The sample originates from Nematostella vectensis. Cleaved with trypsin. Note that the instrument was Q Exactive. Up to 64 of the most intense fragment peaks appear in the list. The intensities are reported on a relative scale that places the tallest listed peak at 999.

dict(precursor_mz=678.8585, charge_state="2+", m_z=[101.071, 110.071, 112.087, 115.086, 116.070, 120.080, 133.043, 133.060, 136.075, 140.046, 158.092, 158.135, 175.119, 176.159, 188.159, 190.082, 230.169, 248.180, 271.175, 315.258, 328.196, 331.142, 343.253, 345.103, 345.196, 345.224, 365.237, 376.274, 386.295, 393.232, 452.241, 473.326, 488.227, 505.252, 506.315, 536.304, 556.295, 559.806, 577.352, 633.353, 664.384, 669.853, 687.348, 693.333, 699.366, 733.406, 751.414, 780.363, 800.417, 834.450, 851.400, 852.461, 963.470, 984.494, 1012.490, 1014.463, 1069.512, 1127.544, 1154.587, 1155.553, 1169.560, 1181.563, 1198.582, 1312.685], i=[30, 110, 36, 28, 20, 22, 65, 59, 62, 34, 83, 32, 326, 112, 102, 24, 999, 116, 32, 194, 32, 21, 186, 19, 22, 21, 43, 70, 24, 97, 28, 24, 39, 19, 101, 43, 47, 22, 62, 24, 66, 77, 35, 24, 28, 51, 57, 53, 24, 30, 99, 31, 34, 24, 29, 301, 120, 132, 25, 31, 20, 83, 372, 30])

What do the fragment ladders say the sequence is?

In neutral form, the 2+ precursor at m/z 678.8585 has a mass of 1355.702 Da.

From a start of water plus a proton (19.018), the y ions read from the C-terminal end:
y1 175.119: +156.101 = R
y3 345.224: +170.105 = perhaps A + V, or G + L/I (order unknown)
y4 505.252: +160.028 = C(+57.02)
y6 693.333: +188.081 = perhaps G + M, or S + T (order unknown)
y7 780.363: +87.030 = S
y8 851.400: +71.037 = A
y9 1014.463: +163.063 = Y
Last y ion to MH+: 342.25 = L/I with the terminal +229.16

The b series goes from the N-terminus, and its starting value is a proton (1.007):
b1 343.253: +342.246 = L/I with the terminal +229.16
b2 506.315: +163.062 = Y
b3 577.352: +71.037 = A
b4 664.384: +87.032 = S
b5 751.414: +87.030 = S
b6 852.461: +101.047 = T
b7 1012.490: +160.029 = C(+57.02)
b8 1069.512: +57.022 = G
Interval from the last b ion to the full peptide (MH+ less H2O): 269.19 = perhaps L/I + R (order unknown)

Across the two ladders, b 1069.512 to the complement of y 175.119: 113.09 = L/I

The matched sequence, [TMT6plex]-IYASSTC[Carbamidomethyl]GLR, has a theoretical mass of 1355.707 Da. The steps do not tell L from I, so the letters chosen there are not shown by the ladders.

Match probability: 0.99
Marked peaks: {"cleaved tag": 230.169, "y(1)+": 175.119, "y(9)+": 1014.463, "a(1)+": 315.258, "b(1)+": 343.253, "b(8)+": 1069.512, "b(2)+": 506.315, "y(8)+": 851.400, "y(1)-NH3+": 158.092, "precursor-H2O++": 669.853, "b(4)+": 664.384, "imm. C(cam)": 133.043, "b(3)+": 577.352, "imm. Y": 136.075, "b(5)+": 751.414, "y(7)+": 780.363, "b(5)-H2O+": 733.406, "y(4)-NH3+": 488.227, "imm. R-NH3": 112.087, "y(3)-NH3+": 328.196, "y(2)-NH3+": 271.175, "b(6)+": 852.461, "b(6)-H2O+": 834.450, "b(7)+": 1012.490, "y(6)+": 693.333, "a(7)+": 984.494, "y(3)+": 345.224, "internal C[Carbamidomethyl]GL": 331.142, "y(4)+": 505.252}